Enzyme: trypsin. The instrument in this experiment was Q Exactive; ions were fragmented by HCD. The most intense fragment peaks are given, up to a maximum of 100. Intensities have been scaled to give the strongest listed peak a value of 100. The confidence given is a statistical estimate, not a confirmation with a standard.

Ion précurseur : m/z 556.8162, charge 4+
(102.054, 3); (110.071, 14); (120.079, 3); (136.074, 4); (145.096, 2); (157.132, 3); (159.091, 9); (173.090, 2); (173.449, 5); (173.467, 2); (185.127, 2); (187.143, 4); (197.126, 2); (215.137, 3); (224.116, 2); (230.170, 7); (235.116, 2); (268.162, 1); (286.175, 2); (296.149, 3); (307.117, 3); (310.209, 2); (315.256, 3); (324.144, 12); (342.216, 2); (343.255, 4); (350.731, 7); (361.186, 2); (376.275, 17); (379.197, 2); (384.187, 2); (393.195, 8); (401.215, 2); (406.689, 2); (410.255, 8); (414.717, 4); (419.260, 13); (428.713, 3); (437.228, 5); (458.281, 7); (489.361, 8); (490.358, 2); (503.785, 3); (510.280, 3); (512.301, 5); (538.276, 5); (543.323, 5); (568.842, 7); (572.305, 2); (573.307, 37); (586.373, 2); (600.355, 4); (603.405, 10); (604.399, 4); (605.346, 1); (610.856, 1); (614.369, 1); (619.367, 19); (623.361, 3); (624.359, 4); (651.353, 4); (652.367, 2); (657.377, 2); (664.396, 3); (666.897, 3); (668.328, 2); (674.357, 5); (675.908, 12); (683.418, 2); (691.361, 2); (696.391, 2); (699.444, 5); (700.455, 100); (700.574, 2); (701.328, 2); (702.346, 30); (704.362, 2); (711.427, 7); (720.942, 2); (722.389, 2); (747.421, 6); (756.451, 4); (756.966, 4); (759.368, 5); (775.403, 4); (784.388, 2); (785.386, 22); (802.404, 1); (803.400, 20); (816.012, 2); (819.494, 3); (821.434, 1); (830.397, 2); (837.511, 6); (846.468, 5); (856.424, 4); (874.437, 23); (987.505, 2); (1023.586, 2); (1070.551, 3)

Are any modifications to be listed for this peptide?
Yes. Modification list: a TMT 6/10/11-plex tag on the N-terminus and a TMT 6/10/11-plex tag on K15.

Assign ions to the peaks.
376.275 [y1], 489.361 [y2], 603.405 [y3], 700.455 [y4], 350.731 [y4^2+], 837.511 [y5], 419.260 [y5^2+], 1023.586 [y6], 512.301 [y6^2+], 568.842 [y7^2+], 619.367 [y8^2+], 675.908 [y9^2+], 711.427 [y10^2+], 343.255 [b1], 458.281 [b2], 573.307 [b3], 702.346 [b4], 803.400 [b5], 874.437 [b6], 586.373 [y3-17], 342.216 [y4-17^2+], 503.785 [y6-17^2+], 610.856 [y8-17^2+], 666.897 [y9-18^2+], 785.386 [b5-18], 856.424 [b6-18], 1070.551 [b8-18], 315.256 [a1], 674.357 [a4], 775.403 [a5], 145.096 [internal TA-28], 157.132 [internal AL-28], 173.090 [internal TA], 185.127 [internal AL], 187.143 [internal LT-28], 197.126 [internal LT-18], 215.137 [internal LT], 286.175 [internal TAL], 296.149 [internal WH-28], 324.144 [internal WH], 401.215 [internal TLW], 437.228 [internal LWH], 538.276 [internal TLWH], 102.054 [E immonium], 110.071 [H immonium], 159.091 [W immonium], 230.170 [tag ion]

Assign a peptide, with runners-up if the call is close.
(tmt)-IDDETALTLWHPNLK(tmt), probability 99%